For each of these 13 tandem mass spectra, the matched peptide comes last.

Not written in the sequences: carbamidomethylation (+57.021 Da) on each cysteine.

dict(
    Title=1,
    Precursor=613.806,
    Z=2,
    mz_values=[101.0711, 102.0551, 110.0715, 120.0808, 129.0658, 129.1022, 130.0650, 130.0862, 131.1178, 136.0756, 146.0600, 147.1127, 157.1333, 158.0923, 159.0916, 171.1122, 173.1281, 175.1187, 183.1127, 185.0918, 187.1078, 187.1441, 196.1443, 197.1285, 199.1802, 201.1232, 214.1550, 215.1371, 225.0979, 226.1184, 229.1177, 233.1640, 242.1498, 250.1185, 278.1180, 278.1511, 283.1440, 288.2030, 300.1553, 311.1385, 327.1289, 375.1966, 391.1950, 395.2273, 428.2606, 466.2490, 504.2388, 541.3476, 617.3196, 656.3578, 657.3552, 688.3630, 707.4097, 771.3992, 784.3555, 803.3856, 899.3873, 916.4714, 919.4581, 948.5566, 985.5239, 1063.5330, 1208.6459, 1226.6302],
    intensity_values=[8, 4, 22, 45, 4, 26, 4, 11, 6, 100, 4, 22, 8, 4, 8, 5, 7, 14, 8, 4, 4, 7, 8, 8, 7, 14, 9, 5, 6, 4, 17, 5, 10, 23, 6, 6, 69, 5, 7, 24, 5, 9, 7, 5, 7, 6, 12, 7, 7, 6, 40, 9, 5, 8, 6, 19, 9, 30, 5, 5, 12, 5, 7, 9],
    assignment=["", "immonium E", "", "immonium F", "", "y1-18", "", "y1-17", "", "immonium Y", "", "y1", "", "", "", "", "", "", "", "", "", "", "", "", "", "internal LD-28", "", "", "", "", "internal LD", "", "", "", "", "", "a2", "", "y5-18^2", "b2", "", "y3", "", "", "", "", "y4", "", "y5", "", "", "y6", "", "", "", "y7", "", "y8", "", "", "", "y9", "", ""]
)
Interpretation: YFLDAIENNK
Probability correct: 0.99
PTMs: none; Elemental formula: C56H83N13O18; Monoisotopic mass: 1225.5979 Da; Cleavages seen: 8 of 9; Order not fixed by the main ion series: none

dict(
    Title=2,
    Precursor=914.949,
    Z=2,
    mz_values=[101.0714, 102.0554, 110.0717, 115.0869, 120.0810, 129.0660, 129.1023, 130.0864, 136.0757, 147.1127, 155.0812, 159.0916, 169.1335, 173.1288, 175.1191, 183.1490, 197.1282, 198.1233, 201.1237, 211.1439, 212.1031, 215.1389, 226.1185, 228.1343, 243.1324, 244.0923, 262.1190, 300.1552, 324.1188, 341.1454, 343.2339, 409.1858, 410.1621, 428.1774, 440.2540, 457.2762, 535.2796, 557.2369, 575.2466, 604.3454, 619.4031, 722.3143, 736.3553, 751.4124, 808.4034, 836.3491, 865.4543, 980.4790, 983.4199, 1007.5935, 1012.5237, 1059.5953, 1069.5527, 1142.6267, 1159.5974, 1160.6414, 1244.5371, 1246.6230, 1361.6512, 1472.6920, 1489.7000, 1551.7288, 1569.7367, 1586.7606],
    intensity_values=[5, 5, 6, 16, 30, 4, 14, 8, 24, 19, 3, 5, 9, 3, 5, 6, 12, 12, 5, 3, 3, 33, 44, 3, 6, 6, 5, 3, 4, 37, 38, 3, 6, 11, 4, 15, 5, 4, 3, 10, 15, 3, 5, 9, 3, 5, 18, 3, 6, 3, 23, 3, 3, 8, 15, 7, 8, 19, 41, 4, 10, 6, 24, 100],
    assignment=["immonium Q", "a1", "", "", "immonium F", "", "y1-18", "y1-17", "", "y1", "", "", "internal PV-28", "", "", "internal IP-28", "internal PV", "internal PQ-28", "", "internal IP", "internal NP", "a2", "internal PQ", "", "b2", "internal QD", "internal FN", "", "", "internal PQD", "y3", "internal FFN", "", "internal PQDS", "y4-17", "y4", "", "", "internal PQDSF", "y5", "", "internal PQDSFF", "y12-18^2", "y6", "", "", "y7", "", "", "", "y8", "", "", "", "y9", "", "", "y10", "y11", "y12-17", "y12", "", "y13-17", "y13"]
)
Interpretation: EIPQDSFFNFFNPVK
Probability correct: 0.99
PTMs: none; Elemental formula: C88H121N19O24; Monoisotopic mass: 1827.8832 Da; Cleavages seen: 12 of 14; Order not fixed by the main ion series: E1-I2, P13-V14

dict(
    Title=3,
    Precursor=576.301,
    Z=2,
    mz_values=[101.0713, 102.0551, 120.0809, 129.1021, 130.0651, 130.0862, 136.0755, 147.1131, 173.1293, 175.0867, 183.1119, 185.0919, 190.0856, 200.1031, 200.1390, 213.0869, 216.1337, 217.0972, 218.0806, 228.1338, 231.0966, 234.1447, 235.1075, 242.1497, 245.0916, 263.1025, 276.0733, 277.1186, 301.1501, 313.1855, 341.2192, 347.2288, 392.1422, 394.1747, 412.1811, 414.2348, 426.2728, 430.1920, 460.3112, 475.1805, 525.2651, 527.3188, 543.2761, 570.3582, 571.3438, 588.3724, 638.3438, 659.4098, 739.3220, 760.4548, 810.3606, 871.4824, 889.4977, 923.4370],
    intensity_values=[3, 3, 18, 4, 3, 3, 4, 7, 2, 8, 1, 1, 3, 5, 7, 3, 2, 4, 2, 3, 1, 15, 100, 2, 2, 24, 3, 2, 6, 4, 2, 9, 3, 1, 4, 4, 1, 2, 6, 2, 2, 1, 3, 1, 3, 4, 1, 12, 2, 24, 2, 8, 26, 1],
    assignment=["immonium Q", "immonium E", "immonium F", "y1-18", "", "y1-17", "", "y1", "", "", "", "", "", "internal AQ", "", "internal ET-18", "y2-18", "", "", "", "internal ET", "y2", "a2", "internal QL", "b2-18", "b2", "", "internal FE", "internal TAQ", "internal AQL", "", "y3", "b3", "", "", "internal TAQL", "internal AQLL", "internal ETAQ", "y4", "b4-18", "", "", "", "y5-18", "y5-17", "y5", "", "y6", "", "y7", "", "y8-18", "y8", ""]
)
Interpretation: DFETAQLLSK
Probability correct: 0.99
PTMs: none; Elemental formula: C51H82N12O18; Monoisotopic mass: 1150.5870 Da; Cleavages seen: 8 of 9; Order not fixed by the main ion series: D1-F2

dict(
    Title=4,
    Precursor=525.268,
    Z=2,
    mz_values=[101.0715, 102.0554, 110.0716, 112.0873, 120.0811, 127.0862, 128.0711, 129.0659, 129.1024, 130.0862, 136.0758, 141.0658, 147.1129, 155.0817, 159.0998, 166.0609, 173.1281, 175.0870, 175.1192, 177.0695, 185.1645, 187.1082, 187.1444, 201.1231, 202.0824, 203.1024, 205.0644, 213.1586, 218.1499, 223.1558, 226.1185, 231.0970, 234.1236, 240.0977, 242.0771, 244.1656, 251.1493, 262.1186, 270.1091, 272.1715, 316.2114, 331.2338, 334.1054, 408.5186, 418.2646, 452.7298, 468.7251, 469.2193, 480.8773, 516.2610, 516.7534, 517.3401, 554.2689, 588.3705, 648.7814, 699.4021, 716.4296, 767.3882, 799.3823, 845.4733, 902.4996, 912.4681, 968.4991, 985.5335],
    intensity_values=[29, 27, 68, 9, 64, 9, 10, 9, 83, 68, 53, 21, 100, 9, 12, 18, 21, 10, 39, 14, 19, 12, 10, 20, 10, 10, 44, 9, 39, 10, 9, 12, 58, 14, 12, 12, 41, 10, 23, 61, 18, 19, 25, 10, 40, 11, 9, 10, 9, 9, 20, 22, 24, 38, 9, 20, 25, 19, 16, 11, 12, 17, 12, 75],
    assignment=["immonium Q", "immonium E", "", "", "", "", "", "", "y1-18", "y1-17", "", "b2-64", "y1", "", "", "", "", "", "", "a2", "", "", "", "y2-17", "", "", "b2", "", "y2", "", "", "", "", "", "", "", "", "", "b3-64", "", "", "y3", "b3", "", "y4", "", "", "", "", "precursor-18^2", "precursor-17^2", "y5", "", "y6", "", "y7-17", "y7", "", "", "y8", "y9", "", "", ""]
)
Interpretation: M[Oxidation]GEQAVSLAK
Probability correct: 0.99
PTMs: oxidation on M1; Elemental formula: C43H76N12O16S; Monoisotopic mass: 1048.5223 Da; Cleavages seen: 9 of 9; Order not fixed by the main ion series: none

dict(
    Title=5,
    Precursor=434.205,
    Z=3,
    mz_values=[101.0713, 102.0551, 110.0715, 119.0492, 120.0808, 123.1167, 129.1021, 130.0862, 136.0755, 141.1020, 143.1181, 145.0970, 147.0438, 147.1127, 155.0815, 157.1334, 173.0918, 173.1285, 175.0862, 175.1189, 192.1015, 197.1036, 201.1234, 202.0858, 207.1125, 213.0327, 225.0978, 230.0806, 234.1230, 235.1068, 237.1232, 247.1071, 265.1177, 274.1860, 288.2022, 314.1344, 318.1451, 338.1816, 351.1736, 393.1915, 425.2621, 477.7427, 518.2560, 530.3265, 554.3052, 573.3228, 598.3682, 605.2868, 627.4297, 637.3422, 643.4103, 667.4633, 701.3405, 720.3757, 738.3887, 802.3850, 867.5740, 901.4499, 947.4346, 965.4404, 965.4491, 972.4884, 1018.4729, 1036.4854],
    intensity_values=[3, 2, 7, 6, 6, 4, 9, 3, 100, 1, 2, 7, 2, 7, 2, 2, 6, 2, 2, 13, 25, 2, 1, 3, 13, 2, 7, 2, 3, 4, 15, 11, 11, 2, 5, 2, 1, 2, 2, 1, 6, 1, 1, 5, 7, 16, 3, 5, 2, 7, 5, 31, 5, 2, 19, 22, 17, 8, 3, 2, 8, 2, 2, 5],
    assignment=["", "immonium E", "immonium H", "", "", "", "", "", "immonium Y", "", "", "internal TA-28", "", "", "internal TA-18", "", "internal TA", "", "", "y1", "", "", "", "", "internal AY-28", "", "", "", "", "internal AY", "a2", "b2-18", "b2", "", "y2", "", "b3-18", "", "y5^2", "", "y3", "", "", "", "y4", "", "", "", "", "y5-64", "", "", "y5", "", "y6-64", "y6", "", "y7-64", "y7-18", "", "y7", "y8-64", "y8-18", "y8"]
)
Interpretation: YTAYTM[Oxidation]EHLR
Probability correct: 0.99
PTMs: oxidation on M6; Elemental formula: C57H85N15O18S; Monoisotopic mass: 1299.5918 Da; Cleavages seen: 8 of 9; Order not fixed by the main ion series: Y1-T2

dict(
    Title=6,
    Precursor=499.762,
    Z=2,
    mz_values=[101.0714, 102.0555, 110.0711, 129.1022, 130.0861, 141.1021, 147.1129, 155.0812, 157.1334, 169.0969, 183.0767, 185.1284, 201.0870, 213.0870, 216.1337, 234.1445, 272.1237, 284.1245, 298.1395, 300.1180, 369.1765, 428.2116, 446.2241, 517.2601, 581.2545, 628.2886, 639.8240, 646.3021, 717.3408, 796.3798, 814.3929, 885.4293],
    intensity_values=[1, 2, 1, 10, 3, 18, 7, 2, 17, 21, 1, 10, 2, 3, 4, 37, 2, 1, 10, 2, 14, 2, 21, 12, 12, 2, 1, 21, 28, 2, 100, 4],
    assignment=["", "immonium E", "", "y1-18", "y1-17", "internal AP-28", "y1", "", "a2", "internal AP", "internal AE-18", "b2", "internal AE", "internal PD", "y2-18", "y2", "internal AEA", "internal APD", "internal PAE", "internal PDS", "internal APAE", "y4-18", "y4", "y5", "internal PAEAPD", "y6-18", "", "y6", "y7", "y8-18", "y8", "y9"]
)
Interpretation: IAPAEAPDSK
Probability correct: 0.99
PTMs: none; Elemental formula: C43H71N11O16; Monoisotopic mass: 997.5080 Da; Cleavages seen: 8 of 9; Order not fixed by the main ion series: P7-D8

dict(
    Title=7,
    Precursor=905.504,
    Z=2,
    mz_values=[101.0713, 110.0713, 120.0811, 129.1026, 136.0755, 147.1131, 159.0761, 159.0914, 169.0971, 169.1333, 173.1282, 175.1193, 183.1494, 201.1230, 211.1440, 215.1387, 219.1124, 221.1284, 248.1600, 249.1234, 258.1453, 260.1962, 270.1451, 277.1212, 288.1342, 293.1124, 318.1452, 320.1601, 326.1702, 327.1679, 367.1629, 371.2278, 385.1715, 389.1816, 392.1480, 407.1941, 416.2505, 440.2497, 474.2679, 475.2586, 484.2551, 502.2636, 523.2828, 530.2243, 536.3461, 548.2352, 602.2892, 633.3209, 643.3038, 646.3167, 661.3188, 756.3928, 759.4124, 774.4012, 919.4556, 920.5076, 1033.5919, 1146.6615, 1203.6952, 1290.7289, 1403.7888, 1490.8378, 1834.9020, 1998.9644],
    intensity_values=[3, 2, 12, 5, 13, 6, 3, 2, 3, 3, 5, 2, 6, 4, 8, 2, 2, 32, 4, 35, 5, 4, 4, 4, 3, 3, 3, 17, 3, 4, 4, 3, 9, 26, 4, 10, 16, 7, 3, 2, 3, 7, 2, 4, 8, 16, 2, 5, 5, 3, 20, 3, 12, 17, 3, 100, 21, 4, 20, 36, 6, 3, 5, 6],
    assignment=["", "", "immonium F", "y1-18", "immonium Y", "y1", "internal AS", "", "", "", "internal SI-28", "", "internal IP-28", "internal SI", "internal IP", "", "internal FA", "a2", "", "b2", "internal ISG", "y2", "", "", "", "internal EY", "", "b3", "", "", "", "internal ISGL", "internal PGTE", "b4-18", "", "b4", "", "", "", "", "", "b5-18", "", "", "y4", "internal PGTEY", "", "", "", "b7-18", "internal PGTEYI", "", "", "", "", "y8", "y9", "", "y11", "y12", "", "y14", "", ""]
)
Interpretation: TFASISGLIPGTEYIIK
Probability correct: 0.99
PTMs: none; Elemental formula: C85H136N18O25; Monoisotopic mass: 1808.9924 Da; Cleavages seen: 10 of 16; Order not fixed by the main ion series: T1-F2, G7-L8, P10-E13, Y14-I15

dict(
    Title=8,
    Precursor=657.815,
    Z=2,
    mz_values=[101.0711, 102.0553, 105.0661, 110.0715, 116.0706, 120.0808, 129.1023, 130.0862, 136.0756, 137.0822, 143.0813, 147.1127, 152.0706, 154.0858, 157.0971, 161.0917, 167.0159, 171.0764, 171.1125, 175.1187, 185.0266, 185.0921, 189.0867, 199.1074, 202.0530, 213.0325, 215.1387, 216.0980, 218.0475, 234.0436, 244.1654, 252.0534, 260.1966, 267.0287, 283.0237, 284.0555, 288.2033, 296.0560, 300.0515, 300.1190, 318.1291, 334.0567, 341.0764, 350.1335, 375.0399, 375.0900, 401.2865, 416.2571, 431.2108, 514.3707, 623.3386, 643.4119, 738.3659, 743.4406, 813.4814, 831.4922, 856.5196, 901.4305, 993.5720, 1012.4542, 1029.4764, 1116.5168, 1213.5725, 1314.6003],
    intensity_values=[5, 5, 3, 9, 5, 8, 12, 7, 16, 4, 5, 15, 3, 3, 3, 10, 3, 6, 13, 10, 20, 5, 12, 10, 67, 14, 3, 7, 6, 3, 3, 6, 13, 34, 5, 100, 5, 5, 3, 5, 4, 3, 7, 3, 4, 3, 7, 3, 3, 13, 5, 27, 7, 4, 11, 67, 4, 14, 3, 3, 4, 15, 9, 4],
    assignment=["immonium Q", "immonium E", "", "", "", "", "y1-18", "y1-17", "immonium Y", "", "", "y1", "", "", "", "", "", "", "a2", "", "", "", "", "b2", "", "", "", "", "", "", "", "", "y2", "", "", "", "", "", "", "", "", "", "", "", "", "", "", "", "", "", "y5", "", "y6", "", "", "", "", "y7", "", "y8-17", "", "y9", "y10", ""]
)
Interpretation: TPSQYDAYELK
Probability correct: 0.99
PTMs: none; Elemental formula: C59H87N13O21; Monoisotopic mass: 1313.6139 Da; Cleavages seen: 7 of 10; Order not fixed by the main ion series: S3-Q4, A7-E9

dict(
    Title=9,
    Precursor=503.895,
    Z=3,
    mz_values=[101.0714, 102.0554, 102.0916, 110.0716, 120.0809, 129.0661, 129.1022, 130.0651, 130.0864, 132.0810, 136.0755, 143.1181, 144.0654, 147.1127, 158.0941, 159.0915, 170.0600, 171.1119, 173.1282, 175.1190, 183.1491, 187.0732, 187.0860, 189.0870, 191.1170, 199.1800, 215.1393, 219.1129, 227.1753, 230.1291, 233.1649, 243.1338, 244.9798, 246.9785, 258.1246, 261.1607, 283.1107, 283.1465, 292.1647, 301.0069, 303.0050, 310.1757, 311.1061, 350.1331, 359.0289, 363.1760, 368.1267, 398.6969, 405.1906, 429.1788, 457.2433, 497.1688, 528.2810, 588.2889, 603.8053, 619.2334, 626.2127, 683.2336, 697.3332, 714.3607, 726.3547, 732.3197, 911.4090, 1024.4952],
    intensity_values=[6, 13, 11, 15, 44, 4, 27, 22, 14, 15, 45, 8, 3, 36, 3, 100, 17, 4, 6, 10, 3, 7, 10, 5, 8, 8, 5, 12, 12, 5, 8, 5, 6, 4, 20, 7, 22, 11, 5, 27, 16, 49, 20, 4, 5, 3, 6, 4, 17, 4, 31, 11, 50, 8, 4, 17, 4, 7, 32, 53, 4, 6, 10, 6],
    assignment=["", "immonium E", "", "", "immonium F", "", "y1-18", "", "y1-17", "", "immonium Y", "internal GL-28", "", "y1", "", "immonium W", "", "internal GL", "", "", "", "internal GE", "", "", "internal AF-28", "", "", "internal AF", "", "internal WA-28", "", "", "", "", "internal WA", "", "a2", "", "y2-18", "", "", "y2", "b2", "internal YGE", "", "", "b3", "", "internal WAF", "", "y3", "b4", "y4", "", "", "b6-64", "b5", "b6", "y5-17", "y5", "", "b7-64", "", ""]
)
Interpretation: M[Oxidation]YGEEGLWAFYK
Probability correct: 0.99
PTMs: oxidation on M1; Elemental formula: C72H96N14O20S; Monoisotopic mass: 1508.6646 Da; Cleavages seen: 10 of 11; Order not fixed by the main ion series: M1-Y2

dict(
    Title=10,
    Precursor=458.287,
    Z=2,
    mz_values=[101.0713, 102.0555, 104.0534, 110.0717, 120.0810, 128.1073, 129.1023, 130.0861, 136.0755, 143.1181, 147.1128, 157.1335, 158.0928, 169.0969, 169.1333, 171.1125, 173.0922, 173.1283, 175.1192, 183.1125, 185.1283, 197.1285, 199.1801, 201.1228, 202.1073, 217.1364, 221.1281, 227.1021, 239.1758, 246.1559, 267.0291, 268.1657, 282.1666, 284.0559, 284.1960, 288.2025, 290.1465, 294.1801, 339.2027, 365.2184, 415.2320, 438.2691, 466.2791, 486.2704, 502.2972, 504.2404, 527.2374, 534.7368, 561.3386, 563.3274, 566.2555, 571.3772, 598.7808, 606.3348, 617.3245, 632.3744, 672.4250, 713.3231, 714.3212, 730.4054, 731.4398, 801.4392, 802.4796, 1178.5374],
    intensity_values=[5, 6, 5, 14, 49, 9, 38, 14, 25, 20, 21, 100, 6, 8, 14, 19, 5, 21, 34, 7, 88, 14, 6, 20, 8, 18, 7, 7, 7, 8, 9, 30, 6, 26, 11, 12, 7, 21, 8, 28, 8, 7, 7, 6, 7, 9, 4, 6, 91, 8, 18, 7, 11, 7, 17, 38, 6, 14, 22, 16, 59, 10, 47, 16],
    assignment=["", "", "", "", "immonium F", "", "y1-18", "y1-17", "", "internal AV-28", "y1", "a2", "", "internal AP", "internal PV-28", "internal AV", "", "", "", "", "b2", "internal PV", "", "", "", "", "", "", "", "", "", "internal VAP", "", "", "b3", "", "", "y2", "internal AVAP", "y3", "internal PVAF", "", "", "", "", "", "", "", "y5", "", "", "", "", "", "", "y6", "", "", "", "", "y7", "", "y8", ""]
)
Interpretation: IAVAPVAFK
Probability correct: 0.99
PTMs: none; Elemental formula: C45H74N10O10; Monoisotopic mass: 914.5589 Da; Cleavages seen: 7 of 8; Order not fixed by the main ion series: P5-V6

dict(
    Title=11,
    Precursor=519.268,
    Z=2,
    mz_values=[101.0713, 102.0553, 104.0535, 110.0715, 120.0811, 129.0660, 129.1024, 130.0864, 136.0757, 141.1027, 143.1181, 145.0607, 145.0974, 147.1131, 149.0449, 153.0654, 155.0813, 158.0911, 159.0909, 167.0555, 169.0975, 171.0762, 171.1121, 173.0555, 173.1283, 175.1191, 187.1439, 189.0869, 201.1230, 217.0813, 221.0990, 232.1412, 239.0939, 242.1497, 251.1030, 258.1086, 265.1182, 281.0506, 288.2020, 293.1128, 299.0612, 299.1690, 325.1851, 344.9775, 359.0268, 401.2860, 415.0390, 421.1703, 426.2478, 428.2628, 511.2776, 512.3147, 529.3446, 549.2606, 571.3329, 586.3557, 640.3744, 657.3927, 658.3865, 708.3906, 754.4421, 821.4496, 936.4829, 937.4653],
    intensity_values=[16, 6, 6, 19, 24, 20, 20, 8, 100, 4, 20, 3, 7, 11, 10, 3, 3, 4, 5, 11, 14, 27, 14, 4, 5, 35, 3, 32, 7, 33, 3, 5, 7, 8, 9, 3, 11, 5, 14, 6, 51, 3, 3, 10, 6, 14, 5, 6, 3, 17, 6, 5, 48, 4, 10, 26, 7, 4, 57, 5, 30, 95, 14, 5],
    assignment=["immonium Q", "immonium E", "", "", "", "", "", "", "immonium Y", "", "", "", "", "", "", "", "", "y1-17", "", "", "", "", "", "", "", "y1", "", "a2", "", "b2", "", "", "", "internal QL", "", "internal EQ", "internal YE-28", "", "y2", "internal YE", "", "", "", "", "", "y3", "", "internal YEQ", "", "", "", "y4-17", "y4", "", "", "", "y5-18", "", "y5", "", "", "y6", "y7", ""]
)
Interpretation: TDYEQLLR
Probability correct: 0.99
PTMs: none; Elemental formula: C45H72N12O16; Monoisotopic mass: 1036.5189 Da; Cleavages seen: 7 of 7; Order not fixed by the main ion series: none

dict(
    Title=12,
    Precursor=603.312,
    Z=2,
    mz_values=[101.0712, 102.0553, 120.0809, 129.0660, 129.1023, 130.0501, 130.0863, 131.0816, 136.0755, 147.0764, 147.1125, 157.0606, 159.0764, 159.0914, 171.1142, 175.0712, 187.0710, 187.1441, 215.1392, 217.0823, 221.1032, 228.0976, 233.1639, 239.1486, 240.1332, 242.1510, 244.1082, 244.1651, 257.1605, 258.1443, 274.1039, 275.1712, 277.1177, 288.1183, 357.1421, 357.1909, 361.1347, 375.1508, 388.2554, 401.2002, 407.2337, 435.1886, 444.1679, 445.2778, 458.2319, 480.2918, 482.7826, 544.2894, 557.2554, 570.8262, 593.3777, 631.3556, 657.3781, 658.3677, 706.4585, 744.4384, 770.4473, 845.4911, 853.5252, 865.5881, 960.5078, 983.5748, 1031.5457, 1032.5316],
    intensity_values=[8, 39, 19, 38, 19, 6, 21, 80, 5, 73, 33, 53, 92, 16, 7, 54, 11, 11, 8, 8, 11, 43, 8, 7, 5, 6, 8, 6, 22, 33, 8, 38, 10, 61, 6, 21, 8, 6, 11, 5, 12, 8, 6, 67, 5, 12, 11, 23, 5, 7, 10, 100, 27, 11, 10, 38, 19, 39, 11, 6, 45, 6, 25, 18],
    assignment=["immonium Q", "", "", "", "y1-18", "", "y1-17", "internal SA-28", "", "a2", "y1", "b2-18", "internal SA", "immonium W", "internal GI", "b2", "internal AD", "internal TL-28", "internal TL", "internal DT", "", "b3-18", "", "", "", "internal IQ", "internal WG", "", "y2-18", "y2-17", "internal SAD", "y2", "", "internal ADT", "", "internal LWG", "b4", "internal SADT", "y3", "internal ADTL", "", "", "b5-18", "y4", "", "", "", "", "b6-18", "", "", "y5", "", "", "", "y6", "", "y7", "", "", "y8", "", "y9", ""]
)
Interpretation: SSADTLWGIQK
Probability correct: 0.99
PTMs: none; Elemental formula: C53H84N14O18; Monoisotopic mass: 1204.6088 Da; Cleavages seen: 9 of 10; Order not fixed by the main ion series: none

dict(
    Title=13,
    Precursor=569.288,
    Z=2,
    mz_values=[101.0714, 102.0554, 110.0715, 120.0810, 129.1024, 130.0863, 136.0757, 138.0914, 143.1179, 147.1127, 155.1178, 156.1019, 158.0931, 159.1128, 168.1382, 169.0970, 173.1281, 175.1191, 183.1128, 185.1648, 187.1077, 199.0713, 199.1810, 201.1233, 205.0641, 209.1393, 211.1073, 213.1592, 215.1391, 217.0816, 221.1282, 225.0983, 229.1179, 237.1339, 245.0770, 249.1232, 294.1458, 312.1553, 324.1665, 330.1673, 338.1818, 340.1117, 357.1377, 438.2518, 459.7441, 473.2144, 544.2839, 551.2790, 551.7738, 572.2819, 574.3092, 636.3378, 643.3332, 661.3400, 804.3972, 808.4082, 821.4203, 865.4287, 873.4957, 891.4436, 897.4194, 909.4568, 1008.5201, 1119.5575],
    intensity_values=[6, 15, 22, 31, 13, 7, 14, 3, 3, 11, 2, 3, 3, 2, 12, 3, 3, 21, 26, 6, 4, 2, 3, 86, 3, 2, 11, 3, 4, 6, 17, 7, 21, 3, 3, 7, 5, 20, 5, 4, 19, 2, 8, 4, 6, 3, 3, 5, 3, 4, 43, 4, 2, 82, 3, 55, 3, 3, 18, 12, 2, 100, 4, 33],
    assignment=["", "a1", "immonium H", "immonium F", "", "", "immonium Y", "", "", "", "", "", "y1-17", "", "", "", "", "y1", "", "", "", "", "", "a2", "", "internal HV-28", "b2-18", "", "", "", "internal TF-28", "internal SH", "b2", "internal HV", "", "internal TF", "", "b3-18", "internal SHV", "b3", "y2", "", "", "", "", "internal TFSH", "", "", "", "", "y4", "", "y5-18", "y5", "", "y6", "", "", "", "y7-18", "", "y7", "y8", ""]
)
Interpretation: EVTFSHVYR
Probability correct: 0.99
PTMs: none; Elemental formula: C52H76N14O15; Monoisotopic mass: 1136.5615 Da; Cleavages seen: 7 of 8; Order not fixed by the main ion series: H6-V7

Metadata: The sample derives from Danio rerio. The study tests how loss of Opa1, the gene behind autosomal optic atrophy, affects mitochondrial proteins in vivo, using zebrafish opa1 crispant larvae. Heads of opa1 crispant and buffer-injected control larvae at about 123 hours post fertilisation were compared by label-free proteomics. Peptides were produced with trypsin as the protease. Instrument of acquisition: Q Exactive. Fragment peaks have been charge-reduced to 1+ wherever their charge could be determined.